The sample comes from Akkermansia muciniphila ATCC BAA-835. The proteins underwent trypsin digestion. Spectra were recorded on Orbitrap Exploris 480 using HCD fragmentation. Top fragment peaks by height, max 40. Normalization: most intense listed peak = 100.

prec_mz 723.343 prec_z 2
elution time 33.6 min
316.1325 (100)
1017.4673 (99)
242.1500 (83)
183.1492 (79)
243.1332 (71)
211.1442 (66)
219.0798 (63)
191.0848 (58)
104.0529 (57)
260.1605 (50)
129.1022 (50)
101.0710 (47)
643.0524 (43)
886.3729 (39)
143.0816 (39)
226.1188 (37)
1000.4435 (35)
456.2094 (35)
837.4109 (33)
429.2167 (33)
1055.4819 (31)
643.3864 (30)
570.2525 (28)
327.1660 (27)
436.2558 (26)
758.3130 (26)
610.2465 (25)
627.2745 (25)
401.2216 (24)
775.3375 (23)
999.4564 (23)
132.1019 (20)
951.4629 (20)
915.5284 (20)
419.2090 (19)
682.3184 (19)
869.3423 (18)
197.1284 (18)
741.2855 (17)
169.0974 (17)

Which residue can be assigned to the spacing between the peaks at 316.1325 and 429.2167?
A gap of 113.0842 fits leucine or isoleucine (L/I), residue mass 113.0841.

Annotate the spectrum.
132.1019 = y1 +L | 260.1605 = y2 +Q | 1017.4673 = y9 | 219.0798 = b2 +SM | 316.1325 = b3 +P | 429.2167 = b4 +L | 1055.4819 = b10 | 242.1500 = y2-H2O | 243.1332 = y2-NH3 | 999.4564 = y9-H2O | 1000.4435 = y9-NH3 | 191.0848 = a2 | 401.2216 = a4 | 183.1492 = int(PL-CO) | 211.1442 = int(PL) | 226.1188 = int(PQ) | 327.1660 = int(PQT) | 436.2558 = int(PLPQ) | 456.2094 = int(PQTE) | 570.2525 = int(PQTEN) | 627.2745 = int(PQTENG) | 101.0710 = immonium Q | 104.0529 = immonium M

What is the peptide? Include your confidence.
#1 SMPLPQTENGMQL (99%)

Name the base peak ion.
The signal at m/z 316.1325 corresponds to b3, namely the first 3 residues (SMP), charge 1+.

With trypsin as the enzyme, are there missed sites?
Zero missed sites.

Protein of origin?
FHA domain containing protein (Amuc_0726, B2UQ28), residues 186 to 198.

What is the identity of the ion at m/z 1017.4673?
The identity of the m/z 1017.4673 peak is y9: the last 9 residues (PQTENGMQL), charge 1+.